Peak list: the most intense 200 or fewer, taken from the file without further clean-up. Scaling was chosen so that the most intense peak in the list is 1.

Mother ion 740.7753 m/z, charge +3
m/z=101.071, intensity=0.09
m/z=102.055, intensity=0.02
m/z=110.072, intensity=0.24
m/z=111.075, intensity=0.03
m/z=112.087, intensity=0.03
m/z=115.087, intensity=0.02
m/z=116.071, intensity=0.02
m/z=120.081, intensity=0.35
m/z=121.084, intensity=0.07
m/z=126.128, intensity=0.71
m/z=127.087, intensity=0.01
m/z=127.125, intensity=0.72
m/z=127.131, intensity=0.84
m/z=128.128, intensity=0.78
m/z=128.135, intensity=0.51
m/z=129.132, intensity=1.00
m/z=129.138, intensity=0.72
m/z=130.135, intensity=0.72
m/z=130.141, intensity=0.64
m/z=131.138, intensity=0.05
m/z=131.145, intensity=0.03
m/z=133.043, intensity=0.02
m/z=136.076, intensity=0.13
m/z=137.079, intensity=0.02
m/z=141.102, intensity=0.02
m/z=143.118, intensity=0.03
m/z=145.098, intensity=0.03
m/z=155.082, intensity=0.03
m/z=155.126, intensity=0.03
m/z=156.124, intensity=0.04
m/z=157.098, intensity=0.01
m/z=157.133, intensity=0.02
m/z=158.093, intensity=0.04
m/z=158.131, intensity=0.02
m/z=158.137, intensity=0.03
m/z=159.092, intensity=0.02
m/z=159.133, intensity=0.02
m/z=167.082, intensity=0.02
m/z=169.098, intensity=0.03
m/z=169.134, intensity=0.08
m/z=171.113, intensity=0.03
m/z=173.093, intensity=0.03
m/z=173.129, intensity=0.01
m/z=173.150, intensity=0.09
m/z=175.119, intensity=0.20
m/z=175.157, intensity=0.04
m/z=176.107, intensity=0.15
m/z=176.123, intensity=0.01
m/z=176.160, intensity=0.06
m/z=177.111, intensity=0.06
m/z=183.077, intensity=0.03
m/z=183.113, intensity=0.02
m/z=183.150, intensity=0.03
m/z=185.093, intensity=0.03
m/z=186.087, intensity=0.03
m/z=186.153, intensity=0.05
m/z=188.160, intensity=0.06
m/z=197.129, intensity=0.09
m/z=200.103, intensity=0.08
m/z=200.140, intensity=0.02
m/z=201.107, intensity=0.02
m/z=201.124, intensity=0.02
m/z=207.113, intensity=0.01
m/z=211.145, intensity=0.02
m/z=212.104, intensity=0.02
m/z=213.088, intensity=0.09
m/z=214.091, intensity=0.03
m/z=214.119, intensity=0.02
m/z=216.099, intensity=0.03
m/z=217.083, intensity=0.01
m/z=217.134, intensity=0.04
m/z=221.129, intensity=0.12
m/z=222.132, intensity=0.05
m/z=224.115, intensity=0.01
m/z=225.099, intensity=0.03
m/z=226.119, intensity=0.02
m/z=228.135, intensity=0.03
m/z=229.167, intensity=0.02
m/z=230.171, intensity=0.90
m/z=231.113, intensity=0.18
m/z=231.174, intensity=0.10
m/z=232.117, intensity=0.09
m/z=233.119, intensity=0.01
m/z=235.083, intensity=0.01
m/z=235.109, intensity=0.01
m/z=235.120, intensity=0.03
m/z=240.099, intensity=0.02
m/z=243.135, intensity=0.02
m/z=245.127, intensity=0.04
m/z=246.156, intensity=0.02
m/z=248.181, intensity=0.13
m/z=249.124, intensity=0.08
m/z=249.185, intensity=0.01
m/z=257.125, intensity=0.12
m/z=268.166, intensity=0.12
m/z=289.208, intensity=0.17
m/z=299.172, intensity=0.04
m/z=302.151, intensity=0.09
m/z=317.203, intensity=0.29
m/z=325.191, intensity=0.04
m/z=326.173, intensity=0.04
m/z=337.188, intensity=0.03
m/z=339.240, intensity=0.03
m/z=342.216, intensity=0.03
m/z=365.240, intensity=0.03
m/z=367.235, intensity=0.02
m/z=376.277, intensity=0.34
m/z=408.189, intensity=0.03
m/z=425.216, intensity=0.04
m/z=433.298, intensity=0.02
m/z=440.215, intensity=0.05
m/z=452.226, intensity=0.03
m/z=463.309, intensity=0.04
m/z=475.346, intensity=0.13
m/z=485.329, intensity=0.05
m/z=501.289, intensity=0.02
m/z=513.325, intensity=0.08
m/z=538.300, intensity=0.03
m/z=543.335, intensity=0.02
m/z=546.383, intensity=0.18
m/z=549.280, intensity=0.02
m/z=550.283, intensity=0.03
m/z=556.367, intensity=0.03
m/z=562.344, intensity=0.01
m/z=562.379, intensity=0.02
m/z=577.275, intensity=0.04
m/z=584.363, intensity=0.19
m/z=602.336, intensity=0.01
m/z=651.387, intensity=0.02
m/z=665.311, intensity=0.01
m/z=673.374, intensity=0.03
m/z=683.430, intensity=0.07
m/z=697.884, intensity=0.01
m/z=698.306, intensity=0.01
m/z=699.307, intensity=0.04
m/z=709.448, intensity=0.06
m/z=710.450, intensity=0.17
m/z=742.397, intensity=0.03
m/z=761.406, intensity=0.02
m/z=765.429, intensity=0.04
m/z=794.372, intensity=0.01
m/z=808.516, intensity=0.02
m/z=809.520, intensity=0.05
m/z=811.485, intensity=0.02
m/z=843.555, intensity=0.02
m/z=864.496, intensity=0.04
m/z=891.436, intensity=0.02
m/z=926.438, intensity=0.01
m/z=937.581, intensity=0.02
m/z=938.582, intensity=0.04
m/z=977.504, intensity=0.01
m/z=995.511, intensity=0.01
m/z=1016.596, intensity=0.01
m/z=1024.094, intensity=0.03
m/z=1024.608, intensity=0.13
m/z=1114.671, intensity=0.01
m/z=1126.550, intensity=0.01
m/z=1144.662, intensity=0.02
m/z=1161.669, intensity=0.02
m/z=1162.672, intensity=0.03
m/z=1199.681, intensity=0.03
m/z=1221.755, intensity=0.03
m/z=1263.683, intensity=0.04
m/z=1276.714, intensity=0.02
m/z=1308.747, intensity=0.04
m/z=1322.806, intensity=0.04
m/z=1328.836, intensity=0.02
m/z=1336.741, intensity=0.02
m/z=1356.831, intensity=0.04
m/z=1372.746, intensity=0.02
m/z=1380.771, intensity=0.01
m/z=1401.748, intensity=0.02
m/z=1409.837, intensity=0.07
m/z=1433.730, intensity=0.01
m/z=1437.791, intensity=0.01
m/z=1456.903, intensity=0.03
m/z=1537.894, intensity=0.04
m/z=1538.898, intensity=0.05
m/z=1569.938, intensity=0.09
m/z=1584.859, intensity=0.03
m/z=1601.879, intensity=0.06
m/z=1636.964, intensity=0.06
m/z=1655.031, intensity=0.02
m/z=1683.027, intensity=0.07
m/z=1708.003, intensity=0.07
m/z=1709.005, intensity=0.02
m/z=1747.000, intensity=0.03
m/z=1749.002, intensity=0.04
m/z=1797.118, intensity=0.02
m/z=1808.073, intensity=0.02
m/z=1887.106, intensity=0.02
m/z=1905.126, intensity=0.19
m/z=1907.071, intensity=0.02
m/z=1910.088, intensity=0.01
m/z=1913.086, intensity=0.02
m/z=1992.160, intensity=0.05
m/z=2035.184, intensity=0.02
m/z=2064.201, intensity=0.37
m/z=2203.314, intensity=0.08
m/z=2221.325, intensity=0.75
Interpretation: (tmt)-SPVAVQSTK(tmt)VNLLYSR 0.99
Modified residues: a TMT 6/10/11-plex tag on the N-terminus and a TMT 6/10/11-plex tag on K9
Chemical formula: C94[13C]8H172N24[15N]2O28
Theoretical neutral mass: 2219.3043 Da
Precursor error: -0.1 ppm
Intensity explained: 57%
Protein match: Delta(3,5)-Delta(2,4)-dienoyl-CoA isomerase, mitochondrial (ECH1, Q13011)
Protein positions: 268-283
Order taken from the database: P2-V3, Y14-S15
What each peak is:
  129.132 reporter ion
  230.171 cleaved tag
  127.131 reporter ion
  128.128 reporter ion
  129.138 reporter ion
  127.125 reporter ion
  130.135 reporter ion
  126.128 reporter ion
  130.141 reporter ion
  128.135 reporter ion
  317.203 b1+
  175.119 y1+
  584.363 b4+
  289.208 a1+
  136.076 Imm-Y
  268.166 int. PVA
  231.174 cleaved tag isotope
  101.071 Imm-Q
  1569.938 b11+
  513.325 b3+
  1683.027 b12+
  1409.837 y10+
  683.430 b5+
  1708.003 y13+
  1636.964 y12+
  131.138 reporter ion
  1538.898 y11+ isotope
  485.329 a3+
  158.093 y1-NH3+
  299.172 int. AVQ
  1356.831 b9+
  1537.894 y11+
  864.496 y7+
  245.127 y2-NH3+
  765.429 y6+
  1322.806 y9+
  425.216 y3+
  112.087 Imm-R-NH3
  131.145 reporter ion
  1221.755 y8+
  408.189 y3-NH3+
  538.300 y4+
  556.367 a4+
  367.235 int. PVAV
  1655.031 a12+
  1709.005 y13+ isotope
  651.387 y5+
  1887.106 y15-NH3+
  811.485 b6+
  1328.836 a9+
  137.079 Imm-Y isotope
  176.123 y1+ isotope

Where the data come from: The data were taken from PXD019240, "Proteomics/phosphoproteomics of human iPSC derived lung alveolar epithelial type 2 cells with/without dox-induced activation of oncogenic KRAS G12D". Taxon: Homo sapiens. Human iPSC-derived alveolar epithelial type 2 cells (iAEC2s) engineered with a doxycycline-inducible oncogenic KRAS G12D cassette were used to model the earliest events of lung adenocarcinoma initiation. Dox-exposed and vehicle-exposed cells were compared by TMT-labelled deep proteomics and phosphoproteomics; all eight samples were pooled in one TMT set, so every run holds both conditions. The sample: strain: iPSC line with NKX2-1 GFP and SFTPC tdTomato reporters; material: iPSC-derived alveolar epithelial type 2 cells; genotype: doxycycline-inducible KRAS G12D in AAVS1; extract: whole proteome; tmt mix: doxycycline vs vehicle. Protease for the digest: trypsin. Spectra from Q Exactive HF-X. Fragments with a clear isotope pattern were recalculated as singly charged ions.